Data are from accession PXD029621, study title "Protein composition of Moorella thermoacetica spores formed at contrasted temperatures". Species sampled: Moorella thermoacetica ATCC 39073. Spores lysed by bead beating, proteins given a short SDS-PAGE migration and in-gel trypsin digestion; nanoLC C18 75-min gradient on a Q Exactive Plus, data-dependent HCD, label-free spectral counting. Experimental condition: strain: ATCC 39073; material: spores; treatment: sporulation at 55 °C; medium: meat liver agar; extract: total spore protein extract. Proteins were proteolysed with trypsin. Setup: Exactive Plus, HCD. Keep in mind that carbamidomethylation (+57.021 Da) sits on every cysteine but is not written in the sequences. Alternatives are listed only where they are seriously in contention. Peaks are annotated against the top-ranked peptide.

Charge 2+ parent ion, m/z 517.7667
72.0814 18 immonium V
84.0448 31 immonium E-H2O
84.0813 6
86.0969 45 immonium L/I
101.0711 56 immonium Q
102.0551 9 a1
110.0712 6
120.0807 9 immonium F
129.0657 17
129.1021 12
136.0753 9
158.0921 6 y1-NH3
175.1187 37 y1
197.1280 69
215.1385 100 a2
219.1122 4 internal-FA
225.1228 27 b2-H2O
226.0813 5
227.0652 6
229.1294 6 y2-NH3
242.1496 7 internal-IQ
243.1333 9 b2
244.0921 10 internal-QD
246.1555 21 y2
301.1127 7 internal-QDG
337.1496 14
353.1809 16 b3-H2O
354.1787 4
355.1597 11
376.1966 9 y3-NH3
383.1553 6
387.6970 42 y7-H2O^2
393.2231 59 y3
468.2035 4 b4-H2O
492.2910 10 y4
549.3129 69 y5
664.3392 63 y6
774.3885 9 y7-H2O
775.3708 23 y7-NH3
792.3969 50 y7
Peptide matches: {"EIQDGVFAR": 0.99}
Mods: none; Chemical formula: C45H71N13O15; Monoisotopic mass: 1033.5193 Da; Precursor mass error: -0.4 ppm; Bond coverage: 7 of 8; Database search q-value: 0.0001